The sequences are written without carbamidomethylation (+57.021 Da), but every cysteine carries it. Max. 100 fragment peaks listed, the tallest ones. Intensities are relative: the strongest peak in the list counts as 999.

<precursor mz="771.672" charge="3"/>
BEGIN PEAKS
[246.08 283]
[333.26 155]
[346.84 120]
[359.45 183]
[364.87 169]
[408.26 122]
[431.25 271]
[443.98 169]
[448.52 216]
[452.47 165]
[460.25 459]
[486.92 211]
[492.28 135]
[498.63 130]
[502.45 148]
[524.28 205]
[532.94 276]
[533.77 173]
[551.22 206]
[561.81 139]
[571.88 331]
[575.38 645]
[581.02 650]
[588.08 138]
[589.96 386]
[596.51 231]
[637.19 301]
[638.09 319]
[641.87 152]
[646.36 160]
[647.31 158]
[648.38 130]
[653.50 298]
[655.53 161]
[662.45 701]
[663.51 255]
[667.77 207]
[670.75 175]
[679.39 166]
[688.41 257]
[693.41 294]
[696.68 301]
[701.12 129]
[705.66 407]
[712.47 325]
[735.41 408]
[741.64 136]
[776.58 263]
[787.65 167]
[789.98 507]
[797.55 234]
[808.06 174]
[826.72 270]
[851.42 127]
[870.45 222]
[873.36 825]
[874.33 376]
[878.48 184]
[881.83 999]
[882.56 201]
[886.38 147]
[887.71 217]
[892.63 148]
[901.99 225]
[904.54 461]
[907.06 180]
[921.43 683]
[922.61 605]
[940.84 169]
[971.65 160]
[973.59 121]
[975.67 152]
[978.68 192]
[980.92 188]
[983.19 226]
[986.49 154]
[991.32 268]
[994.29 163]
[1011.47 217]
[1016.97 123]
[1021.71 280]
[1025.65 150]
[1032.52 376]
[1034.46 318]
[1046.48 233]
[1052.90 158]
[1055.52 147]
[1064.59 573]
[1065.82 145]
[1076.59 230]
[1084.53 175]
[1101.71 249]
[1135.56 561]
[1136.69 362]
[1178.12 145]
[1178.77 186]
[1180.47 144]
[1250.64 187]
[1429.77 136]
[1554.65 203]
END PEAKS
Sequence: GM[+15.9949]GAW[+31.9898]PSWTLNCQNSDTLAR
Match confidence: 0.85
Molecular formula: C96H145N29O34S2; Monoisotopic mass: 2311.9950 Da; Backbone bonds with an ion: 14 of 19; Protein match: Lysozyme like 4 (LYZL4, A0A8D1GZ77); Residues: 119-138; Order not shown by the fragments: G1-A4, P6-S7, A19-R20
What each peak is:
333.26  b4
359.45  y3
460.25  y4
532.94  y9++
551.22  b5
575.38  y5
589.96  y10++
646.36  y11++
662.45  y6
663.51  y6 13C
696.68  y12++ or b12-H2O++
705.66  b12++
735.41  b7
776.58  y7
789.98  y13++
826.72  b14++
881.83  y15++
904.54  y8
921.43  b8
991.32  y16++
1025.65  b18-H2O++
1034.46  b18++
1064.59  y9
1135.56  b10
1136.69  b10 13C

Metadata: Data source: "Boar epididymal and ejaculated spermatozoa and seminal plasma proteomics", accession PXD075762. In terms of species, the sample is from Sus scrofa domesticus. Digest: trypsin. Fragmentation: CID; instrument: LTQ Orbitrap Velos. Fragment m/z values are accurate only to about 0.5.